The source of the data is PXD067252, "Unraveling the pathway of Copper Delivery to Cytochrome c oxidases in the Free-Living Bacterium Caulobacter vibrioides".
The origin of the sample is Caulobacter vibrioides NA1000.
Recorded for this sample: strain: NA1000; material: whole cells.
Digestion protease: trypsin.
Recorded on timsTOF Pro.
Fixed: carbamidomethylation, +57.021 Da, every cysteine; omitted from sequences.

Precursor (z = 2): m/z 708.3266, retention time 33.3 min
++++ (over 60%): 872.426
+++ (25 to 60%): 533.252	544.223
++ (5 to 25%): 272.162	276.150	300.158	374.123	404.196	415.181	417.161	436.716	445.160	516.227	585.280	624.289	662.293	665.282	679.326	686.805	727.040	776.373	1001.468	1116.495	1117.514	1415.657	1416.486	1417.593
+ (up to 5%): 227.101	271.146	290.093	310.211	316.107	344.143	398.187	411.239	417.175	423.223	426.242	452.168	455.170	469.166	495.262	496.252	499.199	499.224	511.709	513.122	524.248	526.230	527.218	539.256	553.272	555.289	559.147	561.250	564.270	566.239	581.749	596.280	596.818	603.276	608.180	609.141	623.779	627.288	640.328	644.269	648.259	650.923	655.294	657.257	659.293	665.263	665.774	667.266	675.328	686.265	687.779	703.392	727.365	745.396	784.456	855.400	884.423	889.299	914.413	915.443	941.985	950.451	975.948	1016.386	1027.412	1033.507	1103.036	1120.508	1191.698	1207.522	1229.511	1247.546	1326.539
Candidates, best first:
1. VAEDEPLEGWDR | probable
Formula: C61H90N16O23
Precursor error: +1.5 ppm
Intensity explained: 41%
Source protein: Glyoxalase family protein (CCNA_03057, A0A0H3CDT9)
Protein positions: 92-103
Precursor neutral mass: 1414.639 Da
Residues whose order the peaks leave open: V1-E3, P6-L7, G9-R12
Peak assignments: 227.101 is int(EP), 272.162 is a3, 300.158 is b3, 415.181 is b4, 436.716 is y7++, 516.227 is y4-NH3, 533.252 is y4, 544.223 is b5, 644.269 is y5-H2O, 662.293 is y5, 855.400 is y7-NH3, 872.426 is y7, 1001.468 is y8, 1116.495 is y9